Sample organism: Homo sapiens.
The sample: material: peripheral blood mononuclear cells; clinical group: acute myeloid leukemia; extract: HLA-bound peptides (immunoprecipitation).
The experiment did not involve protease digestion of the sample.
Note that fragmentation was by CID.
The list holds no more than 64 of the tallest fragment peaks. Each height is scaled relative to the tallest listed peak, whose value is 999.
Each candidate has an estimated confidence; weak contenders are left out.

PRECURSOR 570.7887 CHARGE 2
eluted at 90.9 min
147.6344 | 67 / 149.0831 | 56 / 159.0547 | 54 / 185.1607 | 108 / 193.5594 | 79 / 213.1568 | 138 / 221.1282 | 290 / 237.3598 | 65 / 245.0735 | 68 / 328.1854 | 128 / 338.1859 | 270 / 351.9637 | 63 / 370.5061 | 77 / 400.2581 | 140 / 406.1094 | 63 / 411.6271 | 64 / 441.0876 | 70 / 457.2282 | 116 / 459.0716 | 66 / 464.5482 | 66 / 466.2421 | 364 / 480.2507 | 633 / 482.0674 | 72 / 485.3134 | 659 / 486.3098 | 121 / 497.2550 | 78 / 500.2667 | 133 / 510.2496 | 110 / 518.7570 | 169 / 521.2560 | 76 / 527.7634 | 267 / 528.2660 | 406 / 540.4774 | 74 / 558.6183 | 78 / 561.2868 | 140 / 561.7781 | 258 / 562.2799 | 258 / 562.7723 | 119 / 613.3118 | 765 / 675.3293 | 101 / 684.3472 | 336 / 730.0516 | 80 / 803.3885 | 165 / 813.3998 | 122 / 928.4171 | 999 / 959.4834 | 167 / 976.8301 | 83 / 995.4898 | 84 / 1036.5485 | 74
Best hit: VLDEAFQRY - almost certain
Chemical formula: C52H77N13O16
Precursor mass error: +1.5 ppm
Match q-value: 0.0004
Source protein: Beta-hexosaminidase subunit alpha (HEXA, P06865)
Location: 60-68
Taxon: Homo sapiens
Neutral mass: 1139.563 Da
Fragment matches:
147.6344 | 67 (n/a) / 149.0831 | 56 (n/a) / 159.0547 | 54 (n/a) / 185.1607 | 108 (n/a) / 193.5594 | 79 (n/a) / 213.1568 | 138 (b2) / 221.1282 | 290 (n/a) / 237.3598 | 65 (n/a) / 245.0735 | 68 (n/a) / 328.1854 | 128 (b3) / 338.1859 | 270 (y2) / 351.9637 | 63 (n/a) / 370.5061 | 77 (n/a) / 400.2581 | 140 (n/a) / 406.1094 | 63 (n/a) / 411.6271 | 64 (n/a) / 441.0876 | 70 (n/a) / 457.2282 | 116 (b4) / 459.0716 | 66 (n/a) / 464.5482 | 66 (n/a) / 466.2421 | 364 (y3) / 480.2507 | 633 (b8(2+)) / 482.0674 | 72 (n/a) / 485.3134 | 659 (n/a) / 486.3098 | 121 (n/a) / 497.2550 | 78 (n/a) / 500.2667 | 133 (n/a) / 510.2496 | 110 (b5-H2O) / 518.7570 | 169 (n/a) / 521.2560 | 76 (y8(2+)) / 527.7634 | 267 (n/a) / 528.2660 | 406 (b5) / 540.4774 | 74 (n/a) / 558.6183 | 78 (n/a) / 561.2868 | 140 (n/a) / 561.7781 | 258 (p-H2O(2+)) / 562.2799 | 258 (p-NH3(2+)) / 562.7723 | 119 (n/a) / 613.3118 | 765 (y4) / 675.3293 | 101 (b6) / 684.3472 | 336 (y5) / 730.0516 | 80 (n/a) / 803.3885 | 165 (b7) / 813.3998 | 122 (y6) / 928.4171 | 999 (y7) / 959.4834 | 167 (b8) / 976.8301 | 83 (n/a) / 995.4898 | 84 (n/a) / 1036.5485 | 74 (n/a)